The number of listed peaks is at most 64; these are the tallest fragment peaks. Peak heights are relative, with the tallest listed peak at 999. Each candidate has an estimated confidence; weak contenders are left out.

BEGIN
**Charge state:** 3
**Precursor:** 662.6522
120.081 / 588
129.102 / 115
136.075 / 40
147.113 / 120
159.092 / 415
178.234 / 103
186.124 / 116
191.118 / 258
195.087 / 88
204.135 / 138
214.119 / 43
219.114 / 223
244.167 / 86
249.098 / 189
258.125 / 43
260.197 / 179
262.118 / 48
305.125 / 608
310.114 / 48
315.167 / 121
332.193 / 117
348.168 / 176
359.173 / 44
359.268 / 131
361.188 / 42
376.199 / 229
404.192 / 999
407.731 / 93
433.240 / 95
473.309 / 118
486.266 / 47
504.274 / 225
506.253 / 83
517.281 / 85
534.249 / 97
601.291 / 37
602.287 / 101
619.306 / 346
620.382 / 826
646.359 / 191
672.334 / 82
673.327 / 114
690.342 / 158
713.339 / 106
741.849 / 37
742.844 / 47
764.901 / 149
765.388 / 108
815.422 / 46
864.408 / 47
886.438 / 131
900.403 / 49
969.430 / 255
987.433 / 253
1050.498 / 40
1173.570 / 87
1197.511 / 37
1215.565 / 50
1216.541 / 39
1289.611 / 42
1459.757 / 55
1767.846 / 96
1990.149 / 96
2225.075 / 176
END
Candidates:
1) FAWVGHDSSIN[Ammonia-loss]VADATQGK	75%
2) anything else	25%
Precursor neutral mass: 1984.935 Da
Peak annotations: 120.08 imm(F), 159.09 imm(W), 619.31 y(6), 191.12 a(2), 969.43 b(9)-H2O, 987.43 b(9), 504.27 y(5), 219.11 b(2), 690.34 y(7), 204.14 y(2), 886.44 y(9), 315.17 y(3)-NH3, 147.11 y(1), 332.19 y(3), 186.12 y(2)-H2O, 129.10 y(1)-H2O, 673.33 y(7)-NH3, 713.34 y(14)²⁺, 602.29 y(6)-NH3, 1767.85 y(17), 433.24 y(4), 195.09 internal-GH, 1173.57 y(12), 672.33 y(7)-H2O, 900.40 b(8), 310.11 internal-GHD, 486.27 y(5)-H2O, 258.13 internal-AW, 1197.51 b(11), 741.85 b(14)²⁺, 601.29 y(6)-H2O

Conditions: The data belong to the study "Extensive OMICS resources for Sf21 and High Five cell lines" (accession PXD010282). The study covers Spodoptera frugiperda and Trichoplusia ni. Recorded for this sample: strain: High Five; material: cells; extract: tryptic peptides, high pH reversed-phase prefractionated; method: MaxQuant Andromeda peak list, HCD FTMS. The proteins were cleaved with trypsin. Note that fragments of known charge are reported as if singly charged.